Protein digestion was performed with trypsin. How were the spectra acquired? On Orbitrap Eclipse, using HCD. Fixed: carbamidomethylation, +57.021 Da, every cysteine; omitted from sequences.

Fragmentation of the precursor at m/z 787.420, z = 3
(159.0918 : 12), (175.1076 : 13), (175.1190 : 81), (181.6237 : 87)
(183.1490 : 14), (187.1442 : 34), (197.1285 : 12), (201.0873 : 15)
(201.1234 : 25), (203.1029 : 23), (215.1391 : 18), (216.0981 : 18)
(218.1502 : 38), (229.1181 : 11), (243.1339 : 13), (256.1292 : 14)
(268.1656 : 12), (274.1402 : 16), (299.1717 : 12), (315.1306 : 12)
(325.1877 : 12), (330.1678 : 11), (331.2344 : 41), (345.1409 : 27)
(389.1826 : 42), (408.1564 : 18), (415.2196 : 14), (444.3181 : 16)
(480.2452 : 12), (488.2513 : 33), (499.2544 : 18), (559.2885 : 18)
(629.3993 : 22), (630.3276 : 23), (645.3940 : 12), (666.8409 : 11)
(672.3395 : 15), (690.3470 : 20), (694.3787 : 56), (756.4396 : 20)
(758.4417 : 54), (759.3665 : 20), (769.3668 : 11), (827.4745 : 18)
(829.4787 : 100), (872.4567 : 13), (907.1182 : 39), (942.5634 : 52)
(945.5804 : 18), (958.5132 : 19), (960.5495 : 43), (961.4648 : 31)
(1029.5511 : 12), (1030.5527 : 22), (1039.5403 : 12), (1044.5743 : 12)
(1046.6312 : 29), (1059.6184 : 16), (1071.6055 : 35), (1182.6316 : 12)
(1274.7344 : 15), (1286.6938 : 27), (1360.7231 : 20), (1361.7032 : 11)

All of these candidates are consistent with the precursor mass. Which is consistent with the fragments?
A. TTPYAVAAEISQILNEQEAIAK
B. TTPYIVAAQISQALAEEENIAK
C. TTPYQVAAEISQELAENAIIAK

Answer C: TTPYQVAAEISQELAENAIIAK. b and y ion matches: 3 for A, 3 for B and 12 for C.

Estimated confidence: 99%
Fragment annotation: y_2 218.1502, y_3 331.2344, y_4 444.3181, y_6 629.3993, y_7 758.4417, y_8 829.4787, y_9 942.5634, y_10 1071.6055, y_12 1286.6938, b_2 203.1029, b_6 690.3470, b_9 961.4648, y_2-NH3 201.1234, y_11-NH3 1182.6316, b_6-H2O 672.3395, a_2 175.1076, internal QVA 299.1717, internal AEN 315.1306, internal SQE 345.1409, internal PYQ 389.1826, internal PYQV 488.2513, internal PYQVA 559.2885, internal PYQVAA 630.3276
Looks chimeric with: TIDWVSFVEIIPR, charge 2, m/z 787.94; its peaks: y_1 175.1190, b_2 215.1391, b_3 330.1678, y_8 960.5495, y_9 1059.6184, y_11 1360.7231